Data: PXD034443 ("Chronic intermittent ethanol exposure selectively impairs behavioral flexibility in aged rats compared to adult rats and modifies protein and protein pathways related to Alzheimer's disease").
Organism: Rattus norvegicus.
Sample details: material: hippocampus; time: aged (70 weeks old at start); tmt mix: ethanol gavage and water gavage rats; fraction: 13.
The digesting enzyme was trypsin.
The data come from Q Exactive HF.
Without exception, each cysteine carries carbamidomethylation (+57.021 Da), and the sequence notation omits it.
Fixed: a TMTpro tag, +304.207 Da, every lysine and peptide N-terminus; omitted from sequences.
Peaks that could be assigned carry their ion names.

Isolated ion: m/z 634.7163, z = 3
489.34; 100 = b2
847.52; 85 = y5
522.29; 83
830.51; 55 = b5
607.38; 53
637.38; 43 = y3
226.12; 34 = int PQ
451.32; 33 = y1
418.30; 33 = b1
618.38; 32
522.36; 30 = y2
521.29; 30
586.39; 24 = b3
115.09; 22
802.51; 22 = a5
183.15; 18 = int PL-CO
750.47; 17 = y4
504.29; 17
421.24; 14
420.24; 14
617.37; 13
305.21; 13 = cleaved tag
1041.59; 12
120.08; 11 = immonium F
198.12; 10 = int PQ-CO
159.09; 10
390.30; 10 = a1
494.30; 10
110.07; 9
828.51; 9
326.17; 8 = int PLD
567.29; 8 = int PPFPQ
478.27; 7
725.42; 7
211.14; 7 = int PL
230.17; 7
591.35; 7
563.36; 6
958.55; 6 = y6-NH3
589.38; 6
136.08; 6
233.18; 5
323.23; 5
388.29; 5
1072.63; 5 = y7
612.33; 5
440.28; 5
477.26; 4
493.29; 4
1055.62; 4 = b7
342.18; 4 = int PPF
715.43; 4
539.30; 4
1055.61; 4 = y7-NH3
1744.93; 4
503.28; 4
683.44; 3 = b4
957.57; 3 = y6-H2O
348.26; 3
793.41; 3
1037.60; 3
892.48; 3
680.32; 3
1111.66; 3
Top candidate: IAPPFPQPLDAK 99%
Mods: only the fixed ones
Chemical formula: C78[13C]14H146N16[15N]4O22
Calculated monoisotopic mass: 1901.1272 Da
Share of listed intensity explained: 57%
Bonds covered: 10 of 11
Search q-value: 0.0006
Measured neutral mass: 1901.127 Da